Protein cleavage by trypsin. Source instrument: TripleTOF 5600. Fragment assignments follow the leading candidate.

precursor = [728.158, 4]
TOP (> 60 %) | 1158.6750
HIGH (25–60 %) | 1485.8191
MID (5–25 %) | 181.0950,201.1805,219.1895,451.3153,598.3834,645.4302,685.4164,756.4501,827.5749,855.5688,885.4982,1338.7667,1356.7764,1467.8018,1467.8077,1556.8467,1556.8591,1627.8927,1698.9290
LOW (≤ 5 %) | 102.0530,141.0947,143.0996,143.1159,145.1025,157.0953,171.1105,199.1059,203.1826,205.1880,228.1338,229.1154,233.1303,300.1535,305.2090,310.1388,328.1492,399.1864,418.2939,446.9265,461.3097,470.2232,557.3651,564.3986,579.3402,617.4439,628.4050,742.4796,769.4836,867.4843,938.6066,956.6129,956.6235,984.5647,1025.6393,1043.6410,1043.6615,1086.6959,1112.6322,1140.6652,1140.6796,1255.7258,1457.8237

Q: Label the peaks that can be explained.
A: 1158.6750 b(8), 1485.8191 b(11), 1338.7667 b(10)-H2O, 1556.8591 b(12), 451.3153 y(1), 1627.8927 b(13), 685.4164 y(3), 756.4501 y(4), 1356.7764 b(10), 1698.9290 b(14), 598.3834 y(2), 885.4982 y(5), 855.5688 b(5), 1467.8077 b(11)-H2O, 645.4302 b(3), 827.5749 a(5), 181.0950 internal-PT-H2O, 399.1864 internal-PTEA, 171.1105 internal-AV, 1112.6322 y(8), 1140.6652 b(8)-H2O, 628.4050 b(3)-NH3, 228.1338 internal-AVG, 310.1388 internal-PTE-H2O, 328.1492 internal-PTE, 229.1154 internal-VE, 1255.7258 b(9), 1457.8237 a(11), 984.5647 y(6), 867.4843 y(5)-H2O, 143.1159 internal-AV-CO, 956.6235 b(6), 199.1059 internal-PT, 1043.6615 b(7), 461.3097 b(1), 157.0953 internal-VG, 742.4796 b(4), 938.6066 b(6)-H2O, 470.2232 internal-PTEAA, 1025.6393 b(7)-H2O, 300.1535 internal-AVE, 617.4439 a(3), 557.3651 b(2)-NH3

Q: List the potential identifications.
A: (+304.21)-RLAPITSDPTEAAAVGAVEASFK(+304.21)
Estimated probability: 99%

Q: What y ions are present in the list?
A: y1, y2, y3, y4, y5, y6 and y8.

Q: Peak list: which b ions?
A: b1, b3, b4, b5, b6, b7, b8, b9, b10, b11, b12, b13 and b14.